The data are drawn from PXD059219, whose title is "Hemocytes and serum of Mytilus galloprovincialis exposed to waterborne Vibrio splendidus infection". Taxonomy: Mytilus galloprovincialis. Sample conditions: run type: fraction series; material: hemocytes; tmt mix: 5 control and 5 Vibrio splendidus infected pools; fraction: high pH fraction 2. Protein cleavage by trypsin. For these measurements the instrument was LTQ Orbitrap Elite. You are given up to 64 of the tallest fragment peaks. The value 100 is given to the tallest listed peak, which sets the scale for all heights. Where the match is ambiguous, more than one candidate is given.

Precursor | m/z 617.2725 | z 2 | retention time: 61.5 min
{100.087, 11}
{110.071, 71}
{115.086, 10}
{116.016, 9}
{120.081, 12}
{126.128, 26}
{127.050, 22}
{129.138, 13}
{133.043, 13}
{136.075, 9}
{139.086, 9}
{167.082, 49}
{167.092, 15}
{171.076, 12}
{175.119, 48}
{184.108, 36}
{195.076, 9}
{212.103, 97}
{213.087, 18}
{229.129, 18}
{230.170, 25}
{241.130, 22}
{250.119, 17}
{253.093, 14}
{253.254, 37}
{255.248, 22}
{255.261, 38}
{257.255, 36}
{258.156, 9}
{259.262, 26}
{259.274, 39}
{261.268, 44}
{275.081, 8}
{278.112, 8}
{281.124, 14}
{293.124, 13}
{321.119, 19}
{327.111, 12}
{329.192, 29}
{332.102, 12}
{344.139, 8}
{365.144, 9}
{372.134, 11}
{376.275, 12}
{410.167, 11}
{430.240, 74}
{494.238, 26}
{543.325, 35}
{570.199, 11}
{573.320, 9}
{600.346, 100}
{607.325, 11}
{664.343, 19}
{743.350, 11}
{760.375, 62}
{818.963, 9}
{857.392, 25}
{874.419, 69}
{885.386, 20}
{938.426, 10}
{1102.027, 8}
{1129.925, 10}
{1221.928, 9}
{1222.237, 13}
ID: [-17.0265]-QSPNC[+57.0215]GLTAM[+15.9949]R
Match confidence: fairly confident, 90%
Modified residues: cyclisation to pyroglutamate on the N-terminus, carbamidomethylation on C5 and oxidation on M10
Chemical formula: C48H80N16O18S2
Calculated mass: 1232.5278 Da
Precursor error: +2.2 ppm
Matched intensity: 36%
Bond coverage: 6 of 10
Measured neutral mass: 1232.530 Da
Peaks accounted for: immonium C(cam) (133.043); a_2 (171.076); y_1 (175.119); y_2-CH4SO (258.156); b_3-H2O (278.112); y_3-CH4SO (329.192); b_4 (410.167); y_4-CH4SO (430.240); y_4 (494.238); y_5-CH4SO (543.325); b_5 (570.199); y_6-CH4SO (600.346); y_5 (607.325); y_6 (664.343); y_7-CH4SO (760.375); y_8-CH4SO (874.419); y_8 (938.426)